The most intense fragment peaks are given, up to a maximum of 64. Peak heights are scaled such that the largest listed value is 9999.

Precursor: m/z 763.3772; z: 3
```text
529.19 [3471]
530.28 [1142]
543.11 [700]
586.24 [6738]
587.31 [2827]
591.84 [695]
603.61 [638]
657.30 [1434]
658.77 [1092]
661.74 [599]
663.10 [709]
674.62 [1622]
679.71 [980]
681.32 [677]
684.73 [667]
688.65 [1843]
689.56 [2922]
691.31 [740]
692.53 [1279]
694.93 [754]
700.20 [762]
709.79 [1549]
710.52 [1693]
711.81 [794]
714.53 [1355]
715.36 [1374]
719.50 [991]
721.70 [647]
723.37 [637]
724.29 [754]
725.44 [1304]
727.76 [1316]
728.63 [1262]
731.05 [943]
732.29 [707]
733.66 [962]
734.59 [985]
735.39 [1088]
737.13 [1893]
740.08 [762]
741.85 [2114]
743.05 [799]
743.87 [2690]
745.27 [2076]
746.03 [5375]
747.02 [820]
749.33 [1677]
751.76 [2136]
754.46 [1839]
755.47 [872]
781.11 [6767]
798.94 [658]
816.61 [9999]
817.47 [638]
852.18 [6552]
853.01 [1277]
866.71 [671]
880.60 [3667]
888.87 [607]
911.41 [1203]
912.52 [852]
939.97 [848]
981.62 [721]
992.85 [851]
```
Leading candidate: GAAGPGGAGGGAGPGAAAAAAAAAAGPGAER - strong, 90%
PTMs: none
Precursor error: +1.9 ppm
Share of listed intensity explained: 44%
Cleavages seen: 8 of 30
Source protein: Alpha-2A adrenergic receptor (ADRA2A, A0A8I3Q7S8)
Protein positions: 300-330
Measured neutral mass: 2287.110 Da
Ions assigned: {"529.19": "y5", "530.28": "y5+i", "586.24": "y6", "587.31": "y6+i", "657.30": "y7", "709.79": "b21²⁺", "754.46": "y19²⁺", "781.11": "b23²⁺", "816.61": "b24²⁺", "852.18": "b25²⁺", "880.60": "b26²⁺", "911.41": "y24²⁺", "992.85": "b29²⁺"}

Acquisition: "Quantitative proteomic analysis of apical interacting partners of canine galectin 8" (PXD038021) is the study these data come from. The sample comes from Canis lupus familiaris. Experimental condition: treatment: GST-galectin 8 pull-down; extract: apical biotinylation and two-step affinity purification. Digestion: trypsin. The instrument was LTQ Orbitrap Elite, and the fragmentation method was CID. Low-resolution MS/MS; allow 0.5 m/z on fragment masses.